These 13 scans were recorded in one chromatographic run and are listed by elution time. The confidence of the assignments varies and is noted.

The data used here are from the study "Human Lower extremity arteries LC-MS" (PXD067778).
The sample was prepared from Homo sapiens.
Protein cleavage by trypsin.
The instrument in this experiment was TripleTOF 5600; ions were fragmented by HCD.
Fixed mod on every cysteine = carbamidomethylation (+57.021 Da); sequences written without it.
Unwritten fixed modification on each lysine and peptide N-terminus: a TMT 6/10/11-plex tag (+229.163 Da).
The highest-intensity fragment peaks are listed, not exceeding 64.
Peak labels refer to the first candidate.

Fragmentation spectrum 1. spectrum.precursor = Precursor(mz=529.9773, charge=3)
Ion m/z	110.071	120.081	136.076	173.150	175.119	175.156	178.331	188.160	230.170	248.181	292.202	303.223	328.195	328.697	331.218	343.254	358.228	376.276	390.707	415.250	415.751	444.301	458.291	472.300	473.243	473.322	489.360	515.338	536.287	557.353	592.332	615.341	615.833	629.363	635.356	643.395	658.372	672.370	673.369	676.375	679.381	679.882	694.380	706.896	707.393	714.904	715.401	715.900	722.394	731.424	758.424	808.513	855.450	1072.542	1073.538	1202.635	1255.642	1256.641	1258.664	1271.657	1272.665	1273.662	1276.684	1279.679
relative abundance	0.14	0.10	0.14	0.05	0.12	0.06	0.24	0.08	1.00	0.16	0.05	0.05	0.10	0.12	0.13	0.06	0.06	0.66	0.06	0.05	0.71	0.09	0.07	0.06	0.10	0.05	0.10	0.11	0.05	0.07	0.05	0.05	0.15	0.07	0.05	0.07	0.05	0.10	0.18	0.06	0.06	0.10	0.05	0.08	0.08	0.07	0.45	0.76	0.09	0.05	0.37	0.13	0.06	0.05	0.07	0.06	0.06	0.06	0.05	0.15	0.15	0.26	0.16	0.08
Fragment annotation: 136.076 is imm Y, 230.170 is whole tag, 303.223 is a1, 331.218 is b1, 376.276 is y1, 444.301 is b2, 489.360 is y2, 515.338 is b3, 643.395 is b4, 808.513 is y5
ID: TIAQDYGVLK, carrying a sodium ion in place of a proton (+21.982 Da) at an undetermined site, 90%
Neutral mass: 1586.910 Da

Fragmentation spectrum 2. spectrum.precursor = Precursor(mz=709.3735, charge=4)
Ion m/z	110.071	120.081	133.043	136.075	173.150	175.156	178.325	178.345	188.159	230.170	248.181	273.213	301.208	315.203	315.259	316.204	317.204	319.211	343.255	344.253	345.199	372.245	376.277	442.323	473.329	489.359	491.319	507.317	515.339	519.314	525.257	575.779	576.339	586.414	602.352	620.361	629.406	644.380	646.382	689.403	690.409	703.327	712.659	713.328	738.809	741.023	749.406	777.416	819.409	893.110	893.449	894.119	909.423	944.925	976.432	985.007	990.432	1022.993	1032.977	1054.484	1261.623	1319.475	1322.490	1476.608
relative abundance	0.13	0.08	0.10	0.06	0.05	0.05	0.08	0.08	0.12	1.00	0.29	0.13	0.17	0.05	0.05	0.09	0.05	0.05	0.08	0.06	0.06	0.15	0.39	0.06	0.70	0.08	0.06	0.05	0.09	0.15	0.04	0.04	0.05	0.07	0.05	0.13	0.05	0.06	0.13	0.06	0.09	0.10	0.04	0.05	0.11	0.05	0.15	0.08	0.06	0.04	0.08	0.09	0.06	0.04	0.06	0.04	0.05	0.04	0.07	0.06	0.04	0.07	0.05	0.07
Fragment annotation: 120.081 is imm F, 133.043 is imm C(cam), 230.170 is whole tag, 273.213 is a1, 301.208 is b1, 344.253 is a2, 372.245 is b2, 376.277 is y1, 473.329 is y2, 491.319 is a3, 519.314 is b3, 586.414 is y3, 602.352 is b4-H2O, 620.361 is b4, 749.406 is b5, 1476.608 is b11
ID: AAFTECCQAADKAACLLPK + a sodium ion in place of a proton (+21.982 Da) (site open), 90%
Neutral mass: 2833.465 Da

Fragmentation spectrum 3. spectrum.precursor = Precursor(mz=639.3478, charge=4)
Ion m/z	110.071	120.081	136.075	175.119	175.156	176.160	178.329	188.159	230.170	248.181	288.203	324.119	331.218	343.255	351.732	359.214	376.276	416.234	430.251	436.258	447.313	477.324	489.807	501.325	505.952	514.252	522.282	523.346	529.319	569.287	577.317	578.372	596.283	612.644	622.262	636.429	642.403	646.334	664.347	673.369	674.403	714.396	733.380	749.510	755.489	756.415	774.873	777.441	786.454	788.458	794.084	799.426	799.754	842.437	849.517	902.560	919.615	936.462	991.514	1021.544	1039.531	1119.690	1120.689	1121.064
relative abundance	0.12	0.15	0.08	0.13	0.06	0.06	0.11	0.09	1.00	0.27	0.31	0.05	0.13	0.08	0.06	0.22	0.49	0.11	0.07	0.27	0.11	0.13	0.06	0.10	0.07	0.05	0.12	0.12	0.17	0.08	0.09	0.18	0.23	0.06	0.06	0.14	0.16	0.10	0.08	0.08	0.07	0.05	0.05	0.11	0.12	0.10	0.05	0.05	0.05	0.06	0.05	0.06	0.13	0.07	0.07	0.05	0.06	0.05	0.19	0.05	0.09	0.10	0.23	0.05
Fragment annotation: -
ID: unknown
Neutral mass: 2553.362 Da

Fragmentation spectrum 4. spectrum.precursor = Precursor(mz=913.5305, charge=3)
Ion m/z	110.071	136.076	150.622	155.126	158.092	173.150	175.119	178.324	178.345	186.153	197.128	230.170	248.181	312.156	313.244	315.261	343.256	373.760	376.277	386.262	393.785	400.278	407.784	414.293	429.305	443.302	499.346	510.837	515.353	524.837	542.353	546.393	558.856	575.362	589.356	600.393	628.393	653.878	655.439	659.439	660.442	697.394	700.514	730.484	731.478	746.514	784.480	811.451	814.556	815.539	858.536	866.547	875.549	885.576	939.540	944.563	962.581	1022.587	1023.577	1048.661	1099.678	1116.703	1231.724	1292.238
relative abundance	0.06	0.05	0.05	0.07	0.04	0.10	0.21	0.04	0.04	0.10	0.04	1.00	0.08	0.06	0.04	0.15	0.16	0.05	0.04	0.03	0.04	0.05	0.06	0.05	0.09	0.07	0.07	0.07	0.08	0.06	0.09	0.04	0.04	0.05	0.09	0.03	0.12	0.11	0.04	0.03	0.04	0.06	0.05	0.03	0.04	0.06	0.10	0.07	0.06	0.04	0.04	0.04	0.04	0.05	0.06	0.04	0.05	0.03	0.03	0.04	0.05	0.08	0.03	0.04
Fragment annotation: 136.076 is imm Y, 158.092 is y1-NH3, 175.119 is y1, 230.170 is whole tag, 315.261 is a1, 343.256 is b1, 373.760 is y4++, 407.784 is b3++, 443.302 is b4++, 515.353 is y2-NH3, 524.837 is b5++, 558.856 is y7++, 589.356 is b6++, 653.878 is b7++, 697.394 is b8++, 700.514 is b2, 746.514 is y4, 811.451 is b10++, 814.556 is b3, 858.536 is y5-NH3, 875.549 is y5, 1048.661 is b5, 1099.678 is y7-NH3, 1116.703 is y7, 1231.724 is y8
ID: IKNAYEESLDQLETLKR at M+1, 99%
Explained intensity: 57% | Neutral mass: 2737.570 Da (M+1 peak)

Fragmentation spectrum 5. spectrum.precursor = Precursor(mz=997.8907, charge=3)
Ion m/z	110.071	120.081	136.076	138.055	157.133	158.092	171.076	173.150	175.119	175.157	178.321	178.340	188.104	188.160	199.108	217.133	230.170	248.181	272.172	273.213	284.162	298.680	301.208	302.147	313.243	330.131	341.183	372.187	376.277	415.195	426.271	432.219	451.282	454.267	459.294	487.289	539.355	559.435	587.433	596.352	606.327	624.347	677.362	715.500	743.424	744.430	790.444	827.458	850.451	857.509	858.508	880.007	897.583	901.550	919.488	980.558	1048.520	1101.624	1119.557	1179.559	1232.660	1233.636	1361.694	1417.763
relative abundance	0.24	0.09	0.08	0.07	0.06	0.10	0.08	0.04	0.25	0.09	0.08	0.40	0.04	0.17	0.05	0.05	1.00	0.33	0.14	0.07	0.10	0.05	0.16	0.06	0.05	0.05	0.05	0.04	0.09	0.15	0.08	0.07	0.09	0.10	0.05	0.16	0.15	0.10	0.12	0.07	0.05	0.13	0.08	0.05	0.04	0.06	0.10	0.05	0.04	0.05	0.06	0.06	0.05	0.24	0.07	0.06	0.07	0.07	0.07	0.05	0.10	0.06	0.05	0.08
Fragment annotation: 158.092 is y1-NH3, 175.119 is y1, 230.170 is whole tag, 302.147 is y3-NH3, 330.131 is internal AEE, 451.282 is b4++, 559.435 is a1, 587.433 is b1, 606.327 is y6, 677.362 is y7, 715.500 is b2, 790.444 is y8, 880.007 is b9++, 901.550 is b4, 919.488 is y9, 1048.520 is y10, 1119.557 is y11, 1232.660 is y12, 1361.694 is y13
ID: KQADLEKEELAEELASSLSGR at M+1, 99%
Explained intensity: 39% | Neutral mass: 2990.650 Da (M+1 peak)

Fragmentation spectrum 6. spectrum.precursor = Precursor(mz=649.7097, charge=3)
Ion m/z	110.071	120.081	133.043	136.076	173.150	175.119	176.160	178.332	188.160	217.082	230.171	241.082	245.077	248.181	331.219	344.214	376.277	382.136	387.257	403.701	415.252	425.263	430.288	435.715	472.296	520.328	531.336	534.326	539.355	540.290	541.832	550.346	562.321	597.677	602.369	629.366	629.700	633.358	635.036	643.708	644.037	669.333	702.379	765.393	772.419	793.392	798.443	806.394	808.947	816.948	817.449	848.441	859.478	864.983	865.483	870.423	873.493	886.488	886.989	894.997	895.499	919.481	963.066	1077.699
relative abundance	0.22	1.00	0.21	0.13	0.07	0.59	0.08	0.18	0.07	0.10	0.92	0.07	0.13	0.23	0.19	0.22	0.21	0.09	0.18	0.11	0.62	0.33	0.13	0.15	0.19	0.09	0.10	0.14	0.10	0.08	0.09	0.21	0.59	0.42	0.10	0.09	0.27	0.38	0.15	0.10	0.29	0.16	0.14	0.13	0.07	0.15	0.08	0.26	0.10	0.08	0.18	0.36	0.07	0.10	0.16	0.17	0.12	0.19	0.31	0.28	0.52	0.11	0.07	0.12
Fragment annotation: 136.076 is imm Y, 175.119 is y1, 230.171 is whole tag, 331.219 is b1, 430.288 is b2, 531.336 is b3, 539.355 is y7++, 602.369 is b4, 643.708 is prec-H2O+++, 644.037 is prec-NH3+++, 808.947 is y12++, 870.423 is b6, 1077.699 is y7
ID: TVTAMDVVYALKR with a sodium ion in place of a proton (+21.982 Da); the site is not settled, 55%
Neutral mass: 1946.107 Da

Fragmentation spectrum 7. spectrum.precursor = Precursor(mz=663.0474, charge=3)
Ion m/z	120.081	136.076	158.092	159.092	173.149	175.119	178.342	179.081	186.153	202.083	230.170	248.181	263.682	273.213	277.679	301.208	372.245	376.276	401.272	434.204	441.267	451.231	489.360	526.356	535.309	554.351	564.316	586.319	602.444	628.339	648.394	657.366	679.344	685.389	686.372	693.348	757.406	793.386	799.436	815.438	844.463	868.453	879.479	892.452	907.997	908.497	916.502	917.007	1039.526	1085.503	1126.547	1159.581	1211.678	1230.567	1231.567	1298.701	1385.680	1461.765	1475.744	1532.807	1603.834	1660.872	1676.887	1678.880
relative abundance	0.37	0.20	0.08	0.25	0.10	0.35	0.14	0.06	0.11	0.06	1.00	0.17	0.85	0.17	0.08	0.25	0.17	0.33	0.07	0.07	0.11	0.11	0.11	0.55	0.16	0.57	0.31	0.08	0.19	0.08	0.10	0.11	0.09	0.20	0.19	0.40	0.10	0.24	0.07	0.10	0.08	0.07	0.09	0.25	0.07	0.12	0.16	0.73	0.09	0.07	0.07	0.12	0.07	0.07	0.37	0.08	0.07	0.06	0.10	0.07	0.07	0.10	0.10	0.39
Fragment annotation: 136.076 is imm Y, 230.170 is whole tag, 273.213 is a1, 301.208 is b1, 372.245 is b2, 376.276 is y1, 489.360 is y2, 535.309 is b3, 602.444 is y3, 648.394 is b4, 657.366 is prec-NH3+++, 799.436 is y12-H2O++, 1211.678 is y9, 1385.680 is b11
ID: AAYLQSLNSADLLK with a sodium ion in place of a proton (+21.982 Da) (unlocalised), 90%
Neutral mass: 1986.120 Da

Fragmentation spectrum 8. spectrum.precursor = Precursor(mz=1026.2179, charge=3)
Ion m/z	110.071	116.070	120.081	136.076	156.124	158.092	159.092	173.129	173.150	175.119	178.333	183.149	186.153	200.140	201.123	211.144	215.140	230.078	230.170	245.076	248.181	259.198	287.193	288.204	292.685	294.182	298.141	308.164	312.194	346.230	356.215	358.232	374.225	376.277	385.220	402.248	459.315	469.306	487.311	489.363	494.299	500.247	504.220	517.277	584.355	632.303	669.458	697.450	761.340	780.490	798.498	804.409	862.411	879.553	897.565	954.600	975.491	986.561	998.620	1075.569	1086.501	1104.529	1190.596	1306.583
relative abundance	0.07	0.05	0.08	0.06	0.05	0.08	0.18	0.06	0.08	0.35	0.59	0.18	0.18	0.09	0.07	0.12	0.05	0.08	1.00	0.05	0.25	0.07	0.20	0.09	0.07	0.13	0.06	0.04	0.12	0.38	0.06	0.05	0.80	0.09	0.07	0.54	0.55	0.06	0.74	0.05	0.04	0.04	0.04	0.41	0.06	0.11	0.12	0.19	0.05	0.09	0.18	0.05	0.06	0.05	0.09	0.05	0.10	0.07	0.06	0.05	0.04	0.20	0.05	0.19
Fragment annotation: 158.092 is y1-NH3, 159.092 is imm W, 173.129 is internal SL-CO, 175.119 is y1, 183.149 is internal LP-CO, 201.123 is internal SL, 211.144 is internal LP, 215.140 is internal IT, 230.078 is internal DN, 230.170 is whole tag, 245.076 is internal DE, 259.198 is a1, 287.193 is b1, 288.204 is y2, 294.182 is internal PIT-H2O, 312.194 is internal PIT, 346.230 is a2, 356.215 is b2-H2O, 374.225 is b2, 385.220 is y3-NH3, 402.248 is y3, 459.315 is a3, 469.306 is b3-H2O, 487.311 is b3, 500.247 is y4-NH3, 517.277 is y4, 584.355 is b4, 632.303 is y5, 697.450 is b5, 761.340 is y6, 780.490 is b6-H2O, 798.498 is b6, 879.553 is b7-H2O, 897.565 is b7, 975.491 is y8, 986.561 is b14++, 998.620 is b8, 1086.501 is y9-H2O, 1104.529 is y9, 1306.583 is y11
ID: GSLPITVTWLKDSDEITEDDNIR at M+1, 99%
Explained intensity: 78% | Neutral mass: 3075.632 Da (M+1 peak)

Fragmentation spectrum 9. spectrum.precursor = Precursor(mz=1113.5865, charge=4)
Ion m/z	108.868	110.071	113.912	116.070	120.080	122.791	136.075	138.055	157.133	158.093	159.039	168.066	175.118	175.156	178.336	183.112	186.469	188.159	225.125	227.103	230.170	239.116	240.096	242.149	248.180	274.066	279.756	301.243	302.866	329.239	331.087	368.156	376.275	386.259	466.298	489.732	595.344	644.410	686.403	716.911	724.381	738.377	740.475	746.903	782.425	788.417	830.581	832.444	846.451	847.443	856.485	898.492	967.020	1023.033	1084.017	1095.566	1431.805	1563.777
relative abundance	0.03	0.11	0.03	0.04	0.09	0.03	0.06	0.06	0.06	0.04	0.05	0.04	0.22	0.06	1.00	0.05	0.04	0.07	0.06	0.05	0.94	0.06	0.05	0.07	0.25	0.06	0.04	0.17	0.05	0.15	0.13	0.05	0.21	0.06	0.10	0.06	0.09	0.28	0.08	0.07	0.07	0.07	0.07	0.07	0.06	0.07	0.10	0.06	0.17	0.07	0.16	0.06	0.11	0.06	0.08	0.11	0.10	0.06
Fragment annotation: 110.071 is imm H, 158.093 is y1-NH3, 175.118 is y1, 230.170 is whole tag, 301.243 is a1, 329.239 is b1, 466.298 is b2, 595.344 is b3, 644.410 is y6, 724.381 is b4, 738.377 is b10-NH3++, 746.903 is b10++, 782.425 is b11++, 846.451 is b12++, 856.485 is y8, 967.020 is b14++, 1023.033 is b15-NH3++, 1095.566 is b16++, 1431.805 is y11
ID: VHEEEIRELQAQLQEQQVQVEMDMSKPDLTAALR at M+1, 90%
Explained intensity: 46% | Neutral mass: 4450.317 Da (M+1 peak)

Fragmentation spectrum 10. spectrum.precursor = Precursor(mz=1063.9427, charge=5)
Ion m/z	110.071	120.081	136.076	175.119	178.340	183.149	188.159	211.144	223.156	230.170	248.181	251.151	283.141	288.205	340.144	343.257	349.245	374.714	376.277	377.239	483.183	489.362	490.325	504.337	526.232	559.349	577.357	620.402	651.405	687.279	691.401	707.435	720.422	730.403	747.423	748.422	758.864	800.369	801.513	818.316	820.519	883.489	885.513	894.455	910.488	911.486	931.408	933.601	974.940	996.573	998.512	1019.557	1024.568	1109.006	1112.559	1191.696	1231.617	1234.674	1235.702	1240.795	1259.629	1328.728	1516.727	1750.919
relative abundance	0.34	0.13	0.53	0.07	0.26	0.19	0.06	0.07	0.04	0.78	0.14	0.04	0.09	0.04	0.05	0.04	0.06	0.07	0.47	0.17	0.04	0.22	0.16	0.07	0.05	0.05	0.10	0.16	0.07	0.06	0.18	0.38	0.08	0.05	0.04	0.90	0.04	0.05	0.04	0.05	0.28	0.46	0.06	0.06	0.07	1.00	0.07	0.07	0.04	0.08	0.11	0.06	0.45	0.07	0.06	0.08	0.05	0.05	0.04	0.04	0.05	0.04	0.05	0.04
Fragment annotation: 110.071 is imm H, 120.081 is imm F, 136.076 is imm Y, 183.149 is internal IP-CO, 211.144 is internal IP, 223.156 is internal HI-CO, 230.170 is whole tag, 251.151 is internal HI, 283.141 is internal PGQ, 340.144 is internal AMH, 349.245 is a1, 376.277 is y1, 377.239 is b1, 483.183 is internal SHEE, 489.362 is y2, 490.325 is b2, 559.349 is b3-H2O, 577.357 is b3, 620.402 is y3, 691.401 is b4, 707.435 is y4, 720.422 is a5, 748.422 is b5, 820.519 is y5, 883.489 is a6, 894.455 is b6-NH3, 911.486 is b6, 933.601 is y6, 996.573 is a7, 1024.568 is b7, 1191.696 is y8, 1750.919 is y13
ID: FLSNGYIPIPGQQDKDNFQETMEAMHIMGFSHEEILSMLK at M+2, 80%
Neutral mass: 5314.677 Da (M+2 peak)

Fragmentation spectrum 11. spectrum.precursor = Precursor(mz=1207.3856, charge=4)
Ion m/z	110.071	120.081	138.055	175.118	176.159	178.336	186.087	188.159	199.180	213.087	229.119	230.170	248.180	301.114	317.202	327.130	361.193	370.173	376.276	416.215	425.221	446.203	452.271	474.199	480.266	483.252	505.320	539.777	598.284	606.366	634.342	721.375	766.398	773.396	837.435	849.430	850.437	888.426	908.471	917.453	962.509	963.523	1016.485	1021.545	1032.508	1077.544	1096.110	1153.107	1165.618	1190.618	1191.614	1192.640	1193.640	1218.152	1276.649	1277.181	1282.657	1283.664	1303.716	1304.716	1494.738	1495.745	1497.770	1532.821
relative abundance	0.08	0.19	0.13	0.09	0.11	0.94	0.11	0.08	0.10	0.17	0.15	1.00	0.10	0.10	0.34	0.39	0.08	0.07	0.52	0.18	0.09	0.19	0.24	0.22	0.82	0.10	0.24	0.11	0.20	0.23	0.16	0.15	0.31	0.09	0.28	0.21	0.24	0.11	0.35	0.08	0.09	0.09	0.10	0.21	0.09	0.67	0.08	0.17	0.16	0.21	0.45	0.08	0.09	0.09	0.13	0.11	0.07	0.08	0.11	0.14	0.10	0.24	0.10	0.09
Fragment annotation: 120.081 is imm F, 186.087 is internal QG, 213.087 is internal PD, 229.119 is internal LD, 230.170 is whole tag, 301.114 is internal DQG, 317.202 is b1, 327.130 is internal PDN, 370.173 is internal PGSQ, 376.276 is y1, 452.271 is a2, 474.199 is internal PDNF, 480.266 is b2, 505.320 is y2, 598.284 is internal PGSQLD, 606.366 is y3, 634.342 is b4, 721.375 is b5, 766.398 is y4, 837.435 is y5, 849.430 is b6, 850.437 is b6 iso1, 908.471 is y6, 962.509 is b7, 1021.545 is y7, 1077.544 is b8, 1190.618 is b9, 1191.614 is b9 iso1, 1282.657 is y9, 1283.664 is y9 iso1, 1303.716 is b10, 1304.716 is b10 iso1, 1494.738 is y11, 1495.745 is y11 iso1
ID: SYPGSQLDILIDQGKDDQFLLDGQLLPDNFIAACTEK at M+1, 50% / SYPGSQLDILIDQ(+0.98)GKDDQFLLDGQLLPDNFIAACTEK, 25% / SYPGSQLDILIDQGKDDQFLLDGQLLPDN(+0.98)FIAACTEK, 15%
Neutral mass: 4825.513 Da (M+1 peak)

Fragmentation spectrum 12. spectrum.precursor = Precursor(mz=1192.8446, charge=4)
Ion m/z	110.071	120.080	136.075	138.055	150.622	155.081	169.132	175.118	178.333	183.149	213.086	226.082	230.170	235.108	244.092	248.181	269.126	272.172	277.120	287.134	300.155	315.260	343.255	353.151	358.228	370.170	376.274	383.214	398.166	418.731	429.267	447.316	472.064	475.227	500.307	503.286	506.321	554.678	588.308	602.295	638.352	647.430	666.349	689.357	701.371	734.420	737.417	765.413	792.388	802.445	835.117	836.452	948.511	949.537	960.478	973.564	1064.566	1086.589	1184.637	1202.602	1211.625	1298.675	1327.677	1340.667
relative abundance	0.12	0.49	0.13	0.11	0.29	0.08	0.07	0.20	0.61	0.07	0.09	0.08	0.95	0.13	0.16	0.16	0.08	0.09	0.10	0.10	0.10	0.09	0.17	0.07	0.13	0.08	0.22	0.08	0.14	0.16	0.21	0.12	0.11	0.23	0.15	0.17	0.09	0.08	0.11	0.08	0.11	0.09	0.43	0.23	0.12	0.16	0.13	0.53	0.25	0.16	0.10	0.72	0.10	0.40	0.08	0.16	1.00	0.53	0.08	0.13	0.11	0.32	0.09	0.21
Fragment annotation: 120.080 is imm F, 136.075 is imm Y, 175.118 is y1, 213.086 is internal PD, 226.082 is internal EN-H2O, 230.170 is whole tag, 244.092 is internal EN, 277.120 is internal FE, 287.134 is y2-NH3, 300.155 is internal ALD, 315.260 is a1, 343.255 is b1, 398.166 is internal PDGQ, 475.227 is y4, 503.286 is b2, 588.308 is y5, 638.352 is a3, 666.349 is b3, 689.357 is y6, 737.417 is a4, 765.413 is b4, 802.445 is y7, 836.452 is b5, 949.537 is b6, 1064.566 is b7, 1086.589 is y10, 1211.625 is b8, 1298.675 is y12, 1340.667 is b9
ID: LCYVALDFENEMATAASSSSLEKSYELPDGQVITIGNER at M+2, 80% / LCYVALDFEN(+0.98)EMATAASSSSLEKSYELPDGQVITIGNER at M+1, 5%
Neutral mass: 4767.349 Da (M+2 peak)

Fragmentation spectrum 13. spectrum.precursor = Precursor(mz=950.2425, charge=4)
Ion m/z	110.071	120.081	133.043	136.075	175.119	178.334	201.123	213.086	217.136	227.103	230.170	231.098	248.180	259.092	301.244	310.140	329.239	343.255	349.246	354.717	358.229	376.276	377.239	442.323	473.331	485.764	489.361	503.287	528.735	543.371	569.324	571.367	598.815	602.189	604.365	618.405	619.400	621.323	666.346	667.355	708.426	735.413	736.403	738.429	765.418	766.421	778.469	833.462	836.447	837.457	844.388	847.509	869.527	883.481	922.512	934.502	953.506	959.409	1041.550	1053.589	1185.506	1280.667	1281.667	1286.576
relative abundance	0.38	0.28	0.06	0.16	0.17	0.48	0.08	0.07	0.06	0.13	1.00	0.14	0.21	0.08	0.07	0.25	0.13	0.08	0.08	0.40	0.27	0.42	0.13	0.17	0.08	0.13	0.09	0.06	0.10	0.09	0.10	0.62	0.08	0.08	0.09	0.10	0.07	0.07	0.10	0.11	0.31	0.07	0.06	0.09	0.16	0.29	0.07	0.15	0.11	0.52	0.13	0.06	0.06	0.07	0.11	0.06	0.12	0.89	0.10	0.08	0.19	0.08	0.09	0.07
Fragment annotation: 110.071 is imm H, 120.081 is imm F, 175.119 is y1, 230.170 is whole tag, 301.244 is a1, 329.239 is b1, 354.717 is b4++, 442.323 is b2, 543.371 is a3, 571.367 is b3, 598.815 is b8++, 621.323 is y5, 708.426 is b4
ID: VIEHIMEDLDTNADKQLSFEEFIMLMAR at M+1, 85%
Explained intensity: 34% | Neutral mass: 3796.941 Da (M+1 peak)